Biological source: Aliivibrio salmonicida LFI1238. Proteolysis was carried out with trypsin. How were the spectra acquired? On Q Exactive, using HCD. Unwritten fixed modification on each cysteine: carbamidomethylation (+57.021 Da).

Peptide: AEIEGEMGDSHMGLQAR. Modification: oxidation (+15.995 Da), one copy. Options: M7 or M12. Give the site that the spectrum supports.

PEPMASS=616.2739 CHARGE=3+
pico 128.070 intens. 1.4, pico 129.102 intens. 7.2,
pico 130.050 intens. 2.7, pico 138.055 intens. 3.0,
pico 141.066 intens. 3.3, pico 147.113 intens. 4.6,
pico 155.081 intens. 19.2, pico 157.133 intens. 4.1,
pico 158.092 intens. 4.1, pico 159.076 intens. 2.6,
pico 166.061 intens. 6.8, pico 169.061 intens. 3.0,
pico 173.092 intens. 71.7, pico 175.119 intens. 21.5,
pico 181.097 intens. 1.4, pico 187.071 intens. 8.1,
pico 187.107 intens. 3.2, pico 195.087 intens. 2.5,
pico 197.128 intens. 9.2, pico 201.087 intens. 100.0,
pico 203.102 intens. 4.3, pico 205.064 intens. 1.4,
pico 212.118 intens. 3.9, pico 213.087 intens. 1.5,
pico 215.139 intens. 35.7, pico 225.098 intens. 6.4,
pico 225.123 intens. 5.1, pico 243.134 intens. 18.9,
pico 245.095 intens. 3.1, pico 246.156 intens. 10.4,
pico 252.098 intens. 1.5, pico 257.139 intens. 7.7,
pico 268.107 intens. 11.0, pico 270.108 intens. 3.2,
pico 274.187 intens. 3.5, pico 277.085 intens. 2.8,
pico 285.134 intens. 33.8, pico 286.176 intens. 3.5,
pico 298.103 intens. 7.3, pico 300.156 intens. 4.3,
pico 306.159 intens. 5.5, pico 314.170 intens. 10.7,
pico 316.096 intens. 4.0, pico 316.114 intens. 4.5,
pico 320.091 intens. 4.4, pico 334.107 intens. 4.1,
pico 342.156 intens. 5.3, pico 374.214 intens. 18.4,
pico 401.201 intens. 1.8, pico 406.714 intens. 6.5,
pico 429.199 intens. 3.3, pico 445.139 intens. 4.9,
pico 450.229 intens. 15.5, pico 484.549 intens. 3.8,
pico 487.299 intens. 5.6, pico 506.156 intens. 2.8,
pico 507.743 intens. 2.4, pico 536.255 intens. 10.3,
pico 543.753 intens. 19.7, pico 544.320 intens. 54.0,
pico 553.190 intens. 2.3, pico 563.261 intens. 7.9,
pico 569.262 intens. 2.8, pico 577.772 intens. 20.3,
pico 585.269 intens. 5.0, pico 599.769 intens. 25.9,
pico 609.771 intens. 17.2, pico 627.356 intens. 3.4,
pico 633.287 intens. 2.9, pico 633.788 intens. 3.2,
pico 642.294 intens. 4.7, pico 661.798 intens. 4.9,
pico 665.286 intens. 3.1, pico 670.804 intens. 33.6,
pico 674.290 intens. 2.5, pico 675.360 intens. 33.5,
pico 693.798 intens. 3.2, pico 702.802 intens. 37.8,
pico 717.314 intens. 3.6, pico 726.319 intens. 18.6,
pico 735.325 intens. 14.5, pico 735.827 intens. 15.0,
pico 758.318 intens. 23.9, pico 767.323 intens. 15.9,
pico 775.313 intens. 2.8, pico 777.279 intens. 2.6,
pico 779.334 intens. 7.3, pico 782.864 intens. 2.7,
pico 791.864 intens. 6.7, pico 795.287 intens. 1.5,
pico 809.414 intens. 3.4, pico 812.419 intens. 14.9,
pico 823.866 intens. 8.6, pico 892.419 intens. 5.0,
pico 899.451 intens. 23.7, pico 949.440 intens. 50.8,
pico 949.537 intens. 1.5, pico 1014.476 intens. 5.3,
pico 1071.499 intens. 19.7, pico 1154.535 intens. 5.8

A fit to y6+ at 675.360, y8+ at 899.451 and y10+ at 1071.499 is obtained with M7 and not with M12. The modification is on M7: AEIEGEM[+15.9949]GDSHMGLQAR.

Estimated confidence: almost certain
Matched peaks: 175.119: y1+, 246.156: y2+, 374.214: y3+, 487.299: y4+, 544.320: y5+, 675.360: y6+, 812.419: y7+, 406.714: y7++, 899.451: y8+, 450.229: y8++, 1014.476: y9+, 507.743: y9++, 1071.499: y10+, 536.255: y10++, 609.771: y11++, 674.290: y12++, 702.802: y13++, 767.323: y14++, 823.866: y15++, 201.087: b2+, 314.170: b3+, 158.092: y1-NH3+, 1154.535: y11-CH4SO+, 577.772: y11-CH4SO++, 642.294: y12-CH4SO++, 665.286: y12-H2O++, 670.804: y13-CH4SO++, 693.798: y13-H2O++, 735.325: y14-CH4SO++, 758.318: y14-H2O++, 791.864: y15-CH4SO++, 173.092: a2+, 286.176: a3+, 159.076: EG-CO internal, 169.061: EG-H2O internal, 187.071: EG internal, 205.064: M[+15.9949]G internal, 215.139: EI-CO internal, 225.098: SH internal, 225.123: EI-H2O internal, 243.134: EI internal, 277.085: EM[+15.9949] internal, 298.103: EGE-H2O internal, 300.156: IEG internal, 316.096: GEM[+15.9949]-H2O internal, 316.114: EGE internal, 320.091: M[+15.9949]GD internal, 334.107: GEM[+15.9949] internal, 429.199: EIEG internal, 735.827: y14-CH4SO++ 13C